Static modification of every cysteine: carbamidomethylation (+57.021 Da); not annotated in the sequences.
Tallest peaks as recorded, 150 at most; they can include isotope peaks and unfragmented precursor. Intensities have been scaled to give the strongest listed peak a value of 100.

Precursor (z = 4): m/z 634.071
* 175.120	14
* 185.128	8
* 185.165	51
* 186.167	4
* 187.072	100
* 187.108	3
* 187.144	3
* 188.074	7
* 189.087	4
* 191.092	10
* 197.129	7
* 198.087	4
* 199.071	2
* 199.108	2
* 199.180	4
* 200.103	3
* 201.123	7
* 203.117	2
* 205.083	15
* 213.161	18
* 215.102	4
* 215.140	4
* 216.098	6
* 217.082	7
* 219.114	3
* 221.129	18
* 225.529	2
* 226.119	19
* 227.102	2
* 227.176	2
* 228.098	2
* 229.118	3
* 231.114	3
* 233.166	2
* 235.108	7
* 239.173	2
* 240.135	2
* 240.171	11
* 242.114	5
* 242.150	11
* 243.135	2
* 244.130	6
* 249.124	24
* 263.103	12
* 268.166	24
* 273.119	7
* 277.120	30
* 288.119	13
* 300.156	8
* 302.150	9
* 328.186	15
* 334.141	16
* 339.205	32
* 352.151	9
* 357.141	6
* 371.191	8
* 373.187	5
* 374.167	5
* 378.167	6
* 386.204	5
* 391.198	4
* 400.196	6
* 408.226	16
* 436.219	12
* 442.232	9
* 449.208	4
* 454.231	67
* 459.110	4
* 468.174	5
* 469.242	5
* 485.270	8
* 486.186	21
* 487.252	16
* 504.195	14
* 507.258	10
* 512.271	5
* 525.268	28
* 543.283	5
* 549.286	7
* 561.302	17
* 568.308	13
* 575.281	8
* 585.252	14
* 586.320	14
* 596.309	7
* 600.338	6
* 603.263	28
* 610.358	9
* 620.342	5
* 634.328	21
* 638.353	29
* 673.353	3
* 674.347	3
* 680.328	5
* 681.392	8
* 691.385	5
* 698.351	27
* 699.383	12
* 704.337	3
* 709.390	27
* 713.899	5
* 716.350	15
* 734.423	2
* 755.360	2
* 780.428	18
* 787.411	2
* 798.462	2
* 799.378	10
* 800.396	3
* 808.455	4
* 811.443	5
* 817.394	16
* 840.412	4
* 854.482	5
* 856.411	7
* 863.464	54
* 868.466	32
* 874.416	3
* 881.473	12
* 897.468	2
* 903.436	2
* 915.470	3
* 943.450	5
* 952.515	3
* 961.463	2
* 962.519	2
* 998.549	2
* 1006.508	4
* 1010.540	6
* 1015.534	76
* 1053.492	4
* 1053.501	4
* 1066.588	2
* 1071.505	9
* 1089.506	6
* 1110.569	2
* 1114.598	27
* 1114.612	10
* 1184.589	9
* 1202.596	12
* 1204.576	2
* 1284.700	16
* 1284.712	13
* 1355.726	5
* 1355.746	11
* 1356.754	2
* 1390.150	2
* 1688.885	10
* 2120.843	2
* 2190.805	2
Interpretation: DATSEVLTGSQLVPGLADALAATFEG (confidence 90%)
Share of listed intensity explained: 35%
Bond coverage: 11 of 25
Protein match: Uncharacterized protein (SRIMR7_13490, A0ABY3Z0U0)
Position in protein: 159-184
Taxon: Streptomyces rimosus
Neutral mass: 2532.255 Da
Order not fixed by the main ion series: D1-A2, S4-E5, S10-Q11, V13-T23, E25-G26
Peak identities: 187.07: b2, 188.07: b2 13C, 205.08: y2, 226.12: AAT-H2O internal, 242.15: GLA internal, 244.13: AAT internal, 268.17: PGL internal, 273.12: GSQ internal, 288.12: b3, 300.16: LAD internal, 334.14: y3-H2O, 339.21: PGLA internal, 352.15: y3, 357.14: b4-H2O, 371.19: LADA internal, 374.17: TGSQ internal, 378.17: TFE internal, 386.20: GSQL internal, 391.20: AATF internal, 454.23: PGLAD internal, 486.19: b5-H2O, 504.20: b5, 525.27: PGLADA internal, 585.25: b6-H2O, 603.26: b6, 716.35: b7, 799.38: b8-H2O, 817.39: b8, 856.41: b9-H2O, 874.42: b9, 1071.51: b11-H2O, 1089.51: b11, 1184.59: b12-H2O, 1202.60: b12

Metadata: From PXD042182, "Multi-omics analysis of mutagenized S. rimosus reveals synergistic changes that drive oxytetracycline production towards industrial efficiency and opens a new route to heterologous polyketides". Source species: Streptomyces rimosus subsp. rimosus. The sample: material: cells. Digestion: trypsin. Instrument: Q Exactive HF. The software merged each recognised isotope cluster into one peak at charge 1.